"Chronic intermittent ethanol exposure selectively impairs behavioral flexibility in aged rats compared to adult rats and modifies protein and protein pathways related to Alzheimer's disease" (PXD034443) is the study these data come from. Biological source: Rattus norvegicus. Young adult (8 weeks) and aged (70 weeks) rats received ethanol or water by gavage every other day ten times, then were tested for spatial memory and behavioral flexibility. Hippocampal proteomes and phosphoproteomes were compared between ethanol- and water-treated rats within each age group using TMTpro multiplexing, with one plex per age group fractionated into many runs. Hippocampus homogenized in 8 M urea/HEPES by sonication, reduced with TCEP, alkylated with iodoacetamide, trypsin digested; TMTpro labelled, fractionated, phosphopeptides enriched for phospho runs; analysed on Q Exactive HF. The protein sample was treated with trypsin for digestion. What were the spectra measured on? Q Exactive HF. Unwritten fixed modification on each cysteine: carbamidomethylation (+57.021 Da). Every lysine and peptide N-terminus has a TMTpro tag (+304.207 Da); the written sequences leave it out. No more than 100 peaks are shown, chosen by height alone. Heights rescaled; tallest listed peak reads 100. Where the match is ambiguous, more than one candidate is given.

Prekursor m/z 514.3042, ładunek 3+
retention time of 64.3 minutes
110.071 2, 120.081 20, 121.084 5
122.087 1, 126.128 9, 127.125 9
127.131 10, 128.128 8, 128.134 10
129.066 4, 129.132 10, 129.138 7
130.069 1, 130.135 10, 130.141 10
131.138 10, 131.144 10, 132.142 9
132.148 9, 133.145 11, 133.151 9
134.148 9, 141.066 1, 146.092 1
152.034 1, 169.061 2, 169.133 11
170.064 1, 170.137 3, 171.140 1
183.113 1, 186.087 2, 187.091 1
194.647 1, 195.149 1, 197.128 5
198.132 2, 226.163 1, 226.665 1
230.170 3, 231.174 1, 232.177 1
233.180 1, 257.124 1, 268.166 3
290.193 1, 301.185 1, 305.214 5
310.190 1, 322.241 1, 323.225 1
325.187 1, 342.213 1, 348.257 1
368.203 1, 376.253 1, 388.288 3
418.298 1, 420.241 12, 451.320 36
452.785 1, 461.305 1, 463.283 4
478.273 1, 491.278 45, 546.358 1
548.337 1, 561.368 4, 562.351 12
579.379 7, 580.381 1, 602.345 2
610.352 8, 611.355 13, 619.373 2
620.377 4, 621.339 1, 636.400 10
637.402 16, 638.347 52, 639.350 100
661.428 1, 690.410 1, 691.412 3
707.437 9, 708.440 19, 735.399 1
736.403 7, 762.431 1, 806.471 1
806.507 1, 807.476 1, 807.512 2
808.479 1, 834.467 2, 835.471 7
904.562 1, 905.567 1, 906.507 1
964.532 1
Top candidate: DAFPVAGQK (confidence 99%)
Molecular formula: C58[13C]14H115N13[15N]4O19 | Calculated mass: 1539.8906 Da | Precursor mass error: +0.1 ppm | Bond coverage: 8 of 8
Marked peaks: 638.347 [b3] | 491.278 [b2] | 451.320 [y1] | 120.081 [immonium F] | 420.241 [b1] | 562.351 [y2-NH3] | 169.133 [int. PV-CO] | 133.145 [tag reporter] | 636.400 [y3] | 131.138 [tag reporter] | 127.131 [tag reporter] | 130.141 [tag reporter] | 128.134 [tag reporter] | 130.135 [tag reporter] | 129.132 [tag reporter] | 131.144 [tag reporter] | 134.148 [tag reporter] | 132.148 [tag reporter] | 133.151 [tag reporter] | 707.437 [y4] | 132.142 [tag reporter] | 127.125 [tag reporter] | 126.128 [tag reporter] | 610.352 [a3] | 128.128 [tag reporter] | 129.138 [tag reporter] | 579.379 [y2] | 121.084 [immonium F M+1] | 305.214 [whole tag] | 197.128 [int. PV] | 561.368 [y2-H2O] | 463.283 [a2] | 129.066 [int. AG] | 268.166 [int. PVA] | 170.137 [int. PV-CO M+1] | 186.087 [int. GQ] | 198.132 [int. PV M+1] | 834.467 [b5] | 619.373 [y3-NH3] | 735.399 [b4] | 690.410 [y4-NH3] | 257.124 [int. AGQ] | 310.190 [y3-NH3^2] | 226.163 [y1^2] | 580.381 [y2 M+1] | 325.187 [int. PVAG] | 130.069 [int. AG M+1] | 187.091 [int. GQ M+1] | 226.665 [y1^2 M+1] | 806.507 [y5] | 806.471 [a5] | 290.193 [y2^2] | 122.087 [immonium F M+2] | 171.140 [int. PV-CO M+2]